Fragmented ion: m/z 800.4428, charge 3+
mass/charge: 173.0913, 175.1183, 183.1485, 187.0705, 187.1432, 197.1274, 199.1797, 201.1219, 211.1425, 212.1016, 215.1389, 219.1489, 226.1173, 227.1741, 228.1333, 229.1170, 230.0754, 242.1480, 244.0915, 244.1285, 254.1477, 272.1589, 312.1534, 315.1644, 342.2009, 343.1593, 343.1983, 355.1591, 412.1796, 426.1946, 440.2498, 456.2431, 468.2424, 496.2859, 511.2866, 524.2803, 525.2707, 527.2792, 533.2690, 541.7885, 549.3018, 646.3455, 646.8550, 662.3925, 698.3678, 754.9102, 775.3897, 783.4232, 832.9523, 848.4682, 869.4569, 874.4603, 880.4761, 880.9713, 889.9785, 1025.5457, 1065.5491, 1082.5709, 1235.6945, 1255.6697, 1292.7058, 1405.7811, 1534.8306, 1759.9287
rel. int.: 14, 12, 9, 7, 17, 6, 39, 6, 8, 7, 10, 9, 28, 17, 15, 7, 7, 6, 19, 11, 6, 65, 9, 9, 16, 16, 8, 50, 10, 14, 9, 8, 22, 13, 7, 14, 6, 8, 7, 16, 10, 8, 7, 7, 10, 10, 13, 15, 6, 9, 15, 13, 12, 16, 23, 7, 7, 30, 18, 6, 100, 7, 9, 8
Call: LLDAGVAPQEIPLPHE(cam)FLINR (confidence 60%); alternatively LLDAGVAPQEIPLPH(cam)EFLINR (confidence 15%); alternatively something else (confidence 25%)
The peaks do not settle the modification site.
Neutral mass: 2398.307 Da
Annotated peaks, assuming the first: y10 at 1292.7058, int PQE at 355.1591, a2 at 199.1797, y8 at 1082.5709, int PQEI at 468.2424, int DAG at 244.0915, b2 at 227.1741, int DAGV at 343.1593, b3 at 342.2009, y8(2+) at 541.7885, y14(2+) iso1 at 880.9713, b16(2+) at 869.4569, int AGV at 228.1333, int APQE at 426.1946, y1 at 175.1183, y14(2+) at 880.4761, y12 at 1534.8306, y14 at 1759.9287, y5 at 662.3925, y8-NH3 at 1065.5491, y11 at 1405.7811, y10(2+) at 646.8550, y8-NH3(2+) at 533.2690

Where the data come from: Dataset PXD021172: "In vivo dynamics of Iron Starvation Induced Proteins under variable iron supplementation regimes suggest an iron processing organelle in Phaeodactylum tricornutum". Species of origin: Phaeodactylum tricornutum. Recorded for this sample: material: cells. Peptides were generated by digestion with trypsin. For these measurements the instrument was Q Exactive Plus.